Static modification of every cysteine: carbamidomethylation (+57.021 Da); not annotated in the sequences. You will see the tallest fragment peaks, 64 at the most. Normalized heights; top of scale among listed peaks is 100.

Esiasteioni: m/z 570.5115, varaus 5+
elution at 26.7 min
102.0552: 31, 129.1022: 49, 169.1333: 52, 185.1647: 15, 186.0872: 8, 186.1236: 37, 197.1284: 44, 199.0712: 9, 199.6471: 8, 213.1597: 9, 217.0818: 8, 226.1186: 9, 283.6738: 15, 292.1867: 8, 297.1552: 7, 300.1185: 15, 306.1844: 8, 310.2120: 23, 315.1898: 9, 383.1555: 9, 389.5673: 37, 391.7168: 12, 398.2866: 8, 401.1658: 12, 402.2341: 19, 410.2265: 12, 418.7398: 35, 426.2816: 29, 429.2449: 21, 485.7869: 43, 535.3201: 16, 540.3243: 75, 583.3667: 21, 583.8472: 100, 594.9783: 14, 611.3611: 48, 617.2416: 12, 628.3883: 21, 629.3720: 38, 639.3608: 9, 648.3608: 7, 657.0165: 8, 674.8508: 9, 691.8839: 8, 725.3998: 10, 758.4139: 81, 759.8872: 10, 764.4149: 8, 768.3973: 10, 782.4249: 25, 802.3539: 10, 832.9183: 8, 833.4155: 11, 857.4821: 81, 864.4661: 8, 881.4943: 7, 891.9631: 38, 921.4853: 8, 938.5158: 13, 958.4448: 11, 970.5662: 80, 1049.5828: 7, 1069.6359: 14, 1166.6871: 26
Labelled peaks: 402.2341 (y4); 629.3720 (y6); 315.1898 (y6^2); 758.4139 (y7); 857.4821 (y8); 429.2449 (y8^2); 970.5662 (y9); 485.7869 (y9^2); 1069.6359 (y10); 535.3201 (y10^2); 1166.6871 (y11); 583.8472 (y11^2); 389.5673 (y11^3); 691.8839 (y13^2); 891.9631 (y17^2); 594.9783 (y17^3); 426.2816 (b4); 540.3243 (b5); 611.3611 (b6); 306.1844 (b6^2); 725.3998 (b7); 782.4249 (b8); 391.7168 (b8^2); 881.4943 (b9); 938.5158 (b10); 129.1022 (y1-H2O); 639.3608 (y12-H2O^2); 864.4661 (b9-NH3); 921.4853 (b10-NH3); 1049.5828 (b11-NH3); 674.8508 (b14-NH3^2); 768.3973 (b16-H2O^2); 832.9183 (b17-H2O^2); 833.4155 (b17-NH3^2); 398.2866 (a4); 583.3667 (a6); 169.1333 (int. PV-CO); 185.1647 (int. VL-CO); 186.0872 (int. NA); 186.1236 (int. GK); 197.1284 (int. PV); 199.0712 (int. DT-H2O); 213.1597 (int. VL); 217.0818 (int. DT); 300.1185 (int. PSD); 310.2120 (int. PVL); 401.1658 (int. PSDT); 617.2416 (int. PSDTSE); 102.0552 (imm. E)
Best hit: VRAVNANGVGKPSDTSEPVLVEARPGTK
Estimated probability: 99%
PTMs: none
Elemental formula: C121H206N38O41
Intensity explained: 88%
Backbone bonds with an ion: 16 of 27
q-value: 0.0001
Neutral mass: 2847.521 Da
Residues the ladder does not order: V1-V4, P12-T15, S16-E17, A23-R24, P25-K28

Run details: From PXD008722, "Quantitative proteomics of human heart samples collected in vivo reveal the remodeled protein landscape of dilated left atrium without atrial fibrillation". Taxonomy: Homo sapiens. Conditions of this sample: material: right atrium biopsy; clinical group: mitral valve regurgitation; fraction: 10. The proteins were cleaved with trypsin. The fragmentation method was HCD, and the measurements were made on Q Exactive.